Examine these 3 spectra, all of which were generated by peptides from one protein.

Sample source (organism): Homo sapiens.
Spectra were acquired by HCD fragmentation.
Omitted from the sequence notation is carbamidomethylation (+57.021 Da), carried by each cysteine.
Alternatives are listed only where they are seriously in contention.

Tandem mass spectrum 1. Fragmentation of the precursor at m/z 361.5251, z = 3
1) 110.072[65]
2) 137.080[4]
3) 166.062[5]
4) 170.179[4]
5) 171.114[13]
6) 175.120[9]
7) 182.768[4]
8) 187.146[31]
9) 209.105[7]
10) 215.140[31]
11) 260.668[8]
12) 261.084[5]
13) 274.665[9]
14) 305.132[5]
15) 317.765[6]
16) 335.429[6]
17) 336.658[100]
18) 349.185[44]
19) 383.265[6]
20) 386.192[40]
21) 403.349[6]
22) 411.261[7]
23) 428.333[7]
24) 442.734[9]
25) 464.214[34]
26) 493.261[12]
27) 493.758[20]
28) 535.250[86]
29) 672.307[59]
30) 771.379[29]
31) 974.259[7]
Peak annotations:
* 175.120 = y(1) +R
* 349.185 = y(3) +SS
* 464.214 = y(4) +D
* 535.250 = y(5) +A
* 672.307 = y(6) +H
* 336.658 = y(6)^2
* 771.379 = y(7) +V
* 386.192 = y(7)^2
* 442.734 = y(8)^2 +L
* 493.261 = y(9)^2 +T
* 411.261 = b(4)
* 274.665 = b(5)^2 +H
* 171.114 = a(2)
* 383.265 = a(4)
* 187.146 = int. TL-28
* 209.105 = int. HA
* 215.140 = int. TL
* 110.072 = immonium H
Rank 1: PTLVHADSSR
Chance of being right: 99%
Alternative assignments: none found

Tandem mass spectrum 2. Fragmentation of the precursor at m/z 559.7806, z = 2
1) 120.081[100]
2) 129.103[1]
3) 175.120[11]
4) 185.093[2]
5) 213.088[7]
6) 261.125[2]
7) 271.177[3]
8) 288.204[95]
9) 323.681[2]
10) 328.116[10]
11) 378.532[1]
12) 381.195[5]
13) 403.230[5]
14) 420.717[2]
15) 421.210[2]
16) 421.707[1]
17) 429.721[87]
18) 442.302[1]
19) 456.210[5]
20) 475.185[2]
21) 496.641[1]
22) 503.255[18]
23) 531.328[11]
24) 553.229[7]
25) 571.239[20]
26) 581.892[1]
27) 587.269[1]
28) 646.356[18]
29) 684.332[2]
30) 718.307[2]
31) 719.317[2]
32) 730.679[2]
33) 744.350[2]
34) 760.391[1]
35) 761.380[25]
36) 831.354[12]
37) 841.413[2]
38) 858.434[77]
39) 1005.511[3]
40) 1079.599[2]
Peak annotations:
* 175.120 = y(1) +R
* 288.204 = y(2) +L
* 403.230 = y(3) +D
* 531.328 = y(4) +K
* 646.356 = y(5) +D
* 323.681 = y(5)^2
* 761.380 = y(6) +D
* 381.195 = y(6)^2
* 858.434 = y(7) +P
* 429.721 = y(7)^2
* 1005.511 = y(8) +F
* 503.255 = y(8)^2
* 261.125 = b(2) +(+42.01)-AF
* 831.354 = b(7)
* 271.177 = y(2)-17
* 744.350 = y(6)-17
* 841.413 = y(7)-17
* 420.717 = y(7)-18^2
* 421.210 = y(7)-17^2
* 185.093 = int. PD-28
* 213.088 = int. PD
* 328.116 = int. PDD
* 456.210 = int. PDDK
* 475.185 = int. FPDD
* 571.239 = int. PDDKD
* 120.081 = immonium F
Rank 1: (+42.01)-AFPDDKDLR
Chance of being right: 99%
Alternative assignments: none found

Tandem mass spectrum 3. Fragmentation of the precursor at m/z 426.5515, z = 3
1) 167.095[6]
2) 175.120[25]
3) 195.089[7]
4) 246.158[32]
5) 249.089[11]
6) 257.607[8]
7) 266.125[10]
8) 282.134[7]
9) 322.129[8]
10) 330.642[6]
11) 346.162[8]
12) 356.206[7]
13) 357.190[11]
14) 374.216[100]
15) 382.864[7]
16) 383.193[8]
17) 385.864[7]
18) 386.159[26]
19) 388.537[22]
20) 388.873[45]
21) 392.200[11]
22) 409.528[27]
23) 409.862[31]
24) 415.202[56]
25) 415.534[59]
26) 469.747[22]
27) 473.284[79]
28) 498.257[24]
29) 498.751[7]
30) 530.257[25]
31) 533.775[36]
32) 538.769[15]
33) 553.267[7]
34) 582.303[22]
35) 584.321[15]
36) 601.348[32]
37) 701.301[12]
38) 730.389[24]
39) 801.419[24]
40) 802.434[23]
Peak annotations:
* 175.120 = y(1) +R
* 246.158 = y(2) +A
* 374.216 = y(3) +Q
* 473.284 = y(4) +V
* 601.348 = y(5) +Q
* 730.389 = y(6) +E
* 801.419 = y(7) +A
* 469.747 = y(8)^2 +H
* 498.257 = y(9)^2 +G
* 533.775 = y(10)^2 +A
* 582.303 = y(11)^2 +P
* 388.537 = y(11)^3
* 356.206 = y(3)-18
* 357.190 = y(3)-17
* 584.321 = y(5)-17
* 330.642 = b(7)-17^2
* 167.095 = int. GH-28
* 195.089 = int. GH
* 266.125 = int. AGH
Rank 1: NPAGHAEQVQAR
Chance of being right: 99%
Alternative assignments: none found

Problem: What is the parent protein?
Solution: Kinesin-like protein KIF25 (KIF25, Q9UIL4).

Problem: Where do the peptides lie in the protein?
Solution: AFPDDKDLR (23-31), PTLVHADSSR (188-197), NPAGHAEQVQAR (253-264).

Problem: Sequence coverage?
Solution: A total of 31 of 384 residues (8%).